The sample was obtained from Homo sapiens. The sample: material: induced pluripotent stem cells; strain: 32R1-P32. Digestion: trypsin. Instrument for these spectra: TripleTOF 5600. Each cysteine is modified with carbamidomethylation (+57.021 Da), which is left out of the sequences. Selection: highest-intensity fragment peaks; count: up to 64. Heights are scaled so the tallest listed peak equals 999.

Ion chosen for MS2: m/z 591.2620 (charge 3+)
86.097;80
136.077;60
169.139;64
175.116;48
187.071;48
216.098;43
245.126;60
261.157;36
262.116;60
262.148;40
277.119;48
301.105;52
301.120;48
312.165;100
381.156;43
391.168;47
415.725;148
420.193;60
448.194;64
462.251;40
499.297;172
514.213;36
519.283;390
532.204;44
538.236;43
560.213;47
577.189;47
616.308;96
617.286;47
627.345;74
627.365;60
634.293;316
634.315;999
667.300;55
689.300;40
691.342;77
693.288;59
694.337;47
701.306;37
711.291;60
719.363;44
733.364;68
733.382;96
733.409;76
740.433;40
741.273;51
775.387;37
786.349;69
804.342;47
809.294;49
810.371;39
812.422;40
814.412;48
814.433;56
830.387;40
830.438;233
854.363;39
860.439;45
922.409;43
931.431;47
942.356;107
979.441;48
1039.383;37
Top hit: ADNFEYSDPVDGSISR
ID confidence: very strong, 99%
Not ruled out: none
Modified residues: none
Calculated monoisotopic mass: 1770.7697 Da
Backbone bonds with an ion: 8 of 15
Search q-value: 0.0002
Protein match: Phosphoglucomutase-1 (PGM1, P36871)
Measured neutral mass: 1770.764 Da
Order not shown by the fragments: A1-D2, F4-D8, G12-I14
Fragment annotation: 634.315 (y6), 519.283 (y5), 830.438 (y8), 415.725 (y8++), 942.356 (b8), 616.308 (y6-H2O), 733.382 (y7), 86.097 (L/I immonium), 136.077 (Y immonium), 245.126 (y2-NH3), 262.116 (internal NF), 175.116 (y1), 301.120 (b3), 187.071 (b2), 277.119 (internal FE), 617.286 (y6-NH3), 262.148 (y2), 812.422 (y8-H2O), 1039.383 (b9)